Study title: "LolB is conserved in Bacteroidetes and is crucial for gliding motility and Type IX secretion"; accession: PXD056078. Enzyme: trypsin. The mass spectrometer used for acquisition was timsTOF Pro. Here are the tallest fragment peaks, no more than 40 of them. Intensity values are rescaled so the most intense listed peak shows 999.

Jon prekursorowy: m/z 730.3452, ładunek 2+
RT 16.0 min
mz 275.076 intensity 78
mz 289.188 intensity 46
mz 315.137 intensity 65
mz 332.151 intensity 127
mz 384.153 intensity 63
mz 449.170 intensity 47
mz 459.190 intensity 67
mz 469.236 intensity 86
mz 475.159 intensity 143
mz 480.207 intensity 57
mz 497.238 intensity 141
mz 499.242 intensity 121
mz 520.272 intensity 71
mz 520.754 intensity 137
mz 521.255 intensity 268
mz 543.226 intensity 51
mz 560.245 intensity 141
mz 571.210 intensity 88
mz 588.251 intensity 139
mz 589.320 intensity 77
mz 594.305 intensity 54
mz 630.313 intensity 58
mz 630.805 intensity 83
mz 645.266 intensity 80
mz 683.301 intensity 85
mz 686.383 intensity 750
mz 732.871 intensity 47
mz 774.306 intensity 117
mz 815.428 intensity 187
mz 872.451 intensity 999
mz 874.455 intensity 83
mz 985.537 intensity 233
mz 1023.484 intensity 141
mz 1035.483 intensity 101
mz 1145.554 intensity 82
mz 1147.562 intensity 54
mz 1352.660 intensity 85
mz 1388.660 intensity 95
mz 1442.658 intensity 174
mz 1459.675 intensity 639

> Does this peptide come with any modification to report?
Yes. On the peptide: carbamidomethylation on C4.

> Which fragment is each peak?
y3 at 289.188; y6 at 589.320; y7 at 686.383; y8 at 815.428; y9 at 872.451; y10 at 985.537; y11 at 1145.554; y12²⁺ at 630.313; y13 at 1388.660; b4 at 475.159; b5 at 588.251; b6 at 645.266; b7 at 774.306; b5-NH3 at 571.210

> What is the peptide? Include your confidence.
1. AENC(cam)IGEPAQTAAK, 99%

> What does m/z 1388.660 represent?
The signal at m/z 1388.660 is annotated y13: the last 13 residues (ENCIGEPAQTAAK), charge 1+.

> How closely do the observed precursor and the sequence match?
Taking 730.3459 as the calculated m/z, the error equals -1.0 ppm.

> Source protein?
Phosphoglycerate kinase (pgk, A0A1M6PP41), residues 89 to 102.

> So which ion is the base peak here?
The m/z 872.451 peak is y9, meaning the last 9 residues (GEPAQTAAK), charge 1+.